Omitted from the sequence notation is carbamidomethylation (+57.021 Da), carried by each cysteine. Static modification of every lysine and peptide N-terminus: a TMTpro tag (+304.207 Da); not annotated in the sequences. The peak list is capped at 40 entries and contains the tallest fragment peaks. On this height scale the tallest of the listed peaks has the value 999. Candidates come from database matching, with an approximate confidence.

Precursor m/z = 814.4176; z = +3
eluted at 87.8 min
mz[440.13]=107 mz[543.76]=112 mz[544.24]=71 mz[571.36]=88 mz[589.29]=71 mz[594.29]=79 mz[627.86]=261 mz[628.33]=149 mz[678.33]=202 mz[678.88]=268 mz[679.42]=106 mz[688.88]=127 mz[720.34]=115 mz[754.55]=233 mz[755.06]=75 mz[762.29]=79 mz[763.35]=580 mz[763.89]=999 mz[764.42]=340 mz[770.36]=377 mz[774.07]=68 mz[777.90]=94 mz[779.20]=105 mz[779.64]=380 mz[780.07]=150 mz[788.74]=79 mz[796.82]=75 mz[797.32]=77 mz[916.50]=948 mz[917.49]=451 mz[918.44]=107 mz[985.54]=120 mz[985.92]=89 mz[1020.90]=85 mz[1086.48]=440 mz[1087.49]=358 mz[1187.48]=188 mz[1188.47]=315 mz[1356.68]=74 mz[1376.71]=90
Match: VDNSPVPAGITPDFYAGW[Trp->Kynurenin]AR
Confidence: very weak, 30%
Not ruled out: anything else, moderate, 70%
Observed mass: 2440.231 Da
Ion assignments: y9^2 (543.76), b9^2 (571.36), y10^2 (594.29), b10^2 (627.86), b11^2 (678.33), b4 (720.34), y14-18^2 (754.55), y14^2 (763.35), b6 (916.50), b6+i (917.49), a7 (985.54), y9 (1086.48), y9+i (1087.49), y10 (1187.48)

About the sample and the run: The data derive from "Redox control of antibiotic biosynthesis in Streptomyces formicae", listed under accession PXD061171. The analysed material came from Streptomyces formicae. The sample: material: whole-cell biomass; medium: SFM agar; time: 5 days growth. The peptides result from digestion with trypsin. Fragmentation: CID; instrument: Orbitrap Eclipse. Fragment masses are of low resolution, good to about 0.5 m/z.